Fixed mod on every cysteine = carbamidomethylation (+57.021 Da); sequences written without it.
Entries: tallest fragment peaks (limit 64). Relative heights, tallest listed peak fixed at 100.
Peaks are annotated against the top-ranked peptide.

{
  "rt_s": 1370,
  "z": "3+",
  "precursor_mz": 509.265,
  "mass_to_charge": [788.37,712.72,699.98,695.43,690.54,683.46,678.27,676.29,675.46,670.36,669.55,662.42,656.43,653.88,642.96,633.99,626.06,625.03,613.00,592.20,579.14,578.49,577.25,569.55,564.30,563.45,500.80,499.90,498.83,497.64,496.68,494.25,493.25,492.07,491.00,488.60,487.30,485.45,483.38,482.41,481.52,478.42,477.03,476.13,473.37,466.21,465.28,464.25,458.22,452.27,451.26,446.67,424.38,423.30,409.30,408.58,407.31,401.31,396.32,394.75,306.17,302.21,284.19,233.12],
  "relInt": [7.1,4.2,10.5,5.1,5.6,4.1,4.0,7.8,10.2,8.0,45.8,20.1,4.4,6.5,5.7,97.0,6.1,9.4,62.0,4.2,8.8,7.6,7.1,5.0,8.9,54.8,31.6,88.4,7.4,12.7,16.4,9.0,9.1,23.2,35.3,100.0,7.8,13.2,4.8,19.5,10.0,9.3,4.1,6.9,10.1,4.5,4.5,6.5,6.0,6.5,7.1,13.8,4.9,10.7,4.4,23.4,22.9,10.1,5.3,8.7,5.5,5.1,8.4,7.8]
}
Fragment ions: y(6)^2 (407.31) | y(8)^2 (485.45) | y(10)^2 (563.45) | y(11)^2 (613.00) | y(12)^2 (669.55) | b(3) (302.21) | b(4) (401.31) | b(3)-18 (284.19) | b(5)-18 (482.41) | b(5)-18 isotope (483.38)
Sequence: TSIVVGGVPM[Oxidation]HEQR 99%
Mods: oxidation on M10 | Calculated mass: 1524.7719 Da | Share of listed intensity explained: 25% | Bonds covered: 5 of 13 | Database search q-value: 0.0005 | Observed mass: 1524.773 Da | Residues whose order the peaks leave open: T1-S2, V5-G6, G7-V8, P9-R14

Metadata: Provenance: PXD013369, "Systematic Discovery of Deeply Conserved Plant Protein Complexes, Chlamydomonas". Material from Chlamydomonas reinhardtii was analysed. Digestion was done with trypsin. Peptide fragmentation: CID. Fragments were measured at unit resolution, so match them within 0.5 m/z.